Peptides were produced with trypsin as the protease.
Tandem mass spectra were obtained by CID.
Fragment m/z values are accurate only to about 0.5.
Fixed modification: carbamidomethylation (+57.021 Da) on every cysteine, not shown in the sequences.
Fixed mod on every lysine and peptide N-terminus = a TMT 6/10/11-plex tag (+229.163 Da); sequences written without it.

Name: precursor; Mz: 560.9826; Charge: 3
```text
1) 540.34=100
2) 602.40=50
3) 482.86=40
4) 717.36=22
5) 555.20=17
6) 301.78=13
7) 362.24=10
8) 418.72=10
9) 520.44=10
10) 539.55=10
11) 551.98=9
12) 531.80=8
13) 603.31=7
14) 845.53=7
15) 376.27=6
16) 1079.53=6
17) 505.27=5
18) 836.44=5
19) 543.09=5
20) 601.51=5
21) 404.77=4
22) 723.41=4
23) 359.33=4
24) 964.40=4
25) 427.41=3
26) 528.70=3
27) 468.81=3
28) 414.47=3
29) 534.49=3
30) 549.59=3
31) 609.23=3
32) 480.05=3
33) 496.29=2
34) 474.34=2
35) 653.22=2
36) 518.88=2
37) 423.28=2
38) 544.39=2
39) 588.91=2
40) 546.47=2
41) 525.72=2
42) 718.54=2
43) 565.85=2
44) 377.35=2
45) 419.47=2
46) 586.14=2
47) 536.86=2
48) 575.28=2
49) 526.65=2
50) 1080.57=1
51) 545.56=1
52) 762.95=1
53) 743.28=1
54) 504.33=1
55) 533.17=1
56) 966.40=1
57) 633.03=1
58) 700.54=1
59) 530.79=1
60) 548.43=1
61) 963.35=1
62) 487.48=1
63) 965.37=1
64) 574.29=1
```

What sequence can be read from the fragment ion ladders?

The neutral mass calculated from the precursor m/z 560.9826 and charge 3+ is 1679.926 Da.

y ions: C-terminus first, starting mass water plus a proton (19.018):
y1 376.27: +357.25 = K(+229.16)
y2 505.27: +129.00 = E
y3 602.40: +97.13 = P
y4 717.36: +114.96 = D
y5 845.53: +128.17 = Q
From: last y ion; to: whole peptide (MH+); difference: 835.40 = a gap that this step does not resolve

For the b series, read from the N-terminus and start from a proton (1.007):
b2 496.29: +495.28 = a gap that fits E + H, after taking off the terminal +229.16 (order open)
b3 609.23: +112.94 = L/I
b4 723.41: +114.18 = N
b5 836.44: +113.03 = L/I
b6 964.40: +127.96 = Q
b7 1079.53: +115.13 = D
Final b -> MH+ less water: 583.39 = a gap that this step does not resolve

These steps get as far as [gap 495.28]LNLQDPEK, leaving the gaps open. L = Leu or Ile.

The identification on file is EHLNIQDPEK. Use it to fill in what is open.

495.28: [+229.1629]-EH, 495.264 by calculation
Its calculated mass is 1679.925 Da, and the precursor gives 1679.926.

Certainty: 0.99
Labelled peaks: y(3)^2 (301.78) | b(4)^2 (362.24) | y(1) (376.27) | y(1) isotope (377.35) | b(5)^2 (418.72) | y(5)^2 (423.28) | b(6)^2 (482.86) | b(2) (496.29) | y(2) (505.27) | b(7)^2 (540.34) | precursor-H2O^3 (555.20) | b(8)^2 (588.91) | y(3) (602.40) | y(3) isotope (603.31) | b(3) (609.23) | y(4) (717.36) | y(4) isotope (718.54) | b(4) (723.41) | b(5) (836.44) | y(5) (845.53) | b(6) (964.40) | b(6) isotope (965.37) | b(7) (1079.53) | b(7) isotope (1080.57)